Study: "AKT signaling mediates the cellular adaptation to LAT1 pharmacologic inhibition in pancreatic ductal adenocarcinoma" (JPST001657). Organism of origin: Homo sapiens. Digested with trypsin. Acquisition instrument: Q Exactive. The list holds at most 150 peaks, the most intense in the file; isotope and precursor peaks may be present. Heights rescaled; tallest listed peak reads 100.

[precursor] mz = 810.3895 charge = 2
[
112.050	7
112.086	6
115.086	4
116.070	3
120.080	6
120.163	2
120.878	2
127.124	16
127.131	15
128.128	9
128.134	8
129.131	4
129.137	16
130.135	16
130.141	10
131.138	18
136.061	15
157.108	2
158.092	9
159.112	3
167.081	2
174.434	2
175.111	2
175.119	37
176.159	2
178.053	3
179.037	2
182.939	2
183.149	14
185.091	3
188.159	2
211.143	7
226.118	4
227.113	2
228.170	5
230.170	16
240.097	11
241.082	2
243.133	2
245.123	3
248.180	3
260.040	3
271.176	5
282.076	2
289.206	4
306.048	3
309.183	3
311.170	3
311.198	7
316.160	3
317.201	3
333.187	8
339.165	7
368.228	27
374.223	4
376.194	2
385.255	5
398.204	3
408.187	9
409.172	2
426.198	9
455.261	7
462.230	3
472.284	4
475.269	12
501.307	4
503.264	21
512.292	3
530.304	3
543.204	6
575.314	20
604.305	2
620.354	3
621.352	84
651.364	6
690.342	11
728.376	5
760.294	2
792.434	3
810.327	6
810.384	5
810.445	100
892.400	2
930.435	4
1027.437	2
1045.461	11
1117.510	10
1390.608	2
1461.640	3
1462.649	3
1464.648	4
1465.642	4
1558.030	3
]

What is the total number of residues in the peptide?
13 amino acid residues.

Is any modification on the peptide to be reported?
Yes, this peptide carries a TMT 6/10/11-plex tag on the N-terminus.

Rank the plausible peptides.
(tmt)-SGEPQSDDIEASR, 99%

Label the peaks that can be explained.
- 112.09: immonium R-NH3
- 127.12: tag reporter
- 127.13: tag reporter
- 128.13: tag reporter
- 128.13: tag reporter
- 129.13: tag reporter
- 129.14: tag reporter
- 130.14: tag reporter
- 130.14: tag reporter
- 131.14: tag reporter
- 157.11: y1-H2O
- 158.09: y1-NH3
- 175.12: y1
- 230.17: intact tag
- 245.12: y2-NH3
- 289.21: a1
- 316.16: y3-NH3
- 317.20: b1
- 333.19: y3
- 374.22: b2
- 462.23: y4
- 475.27: a3
- 503.26: b3
- 543.20: int PQSDD
- 575.31: y5
- 690.34: y6
- 728.38: b5
- 810.38: p++
- 892.40: y8
- 930.44: b7
- 1045.46: b8
- 1117.51: y10

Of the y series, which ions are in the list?
y1, y3, y4, y5, y6, y8 and y10.

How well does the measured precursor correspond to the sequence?
Theoretical m/z = 810.3892, thus error = +0.4 ppm.

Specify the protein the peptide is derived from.
Ubiquitin-protein ligase E3A (UBE3A, Q05086), residues 11 to 23.

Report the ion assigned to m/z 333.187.
The ion at m/z 333.187 is y3, corresponding to the last 3 residues (ASR), charge 1+.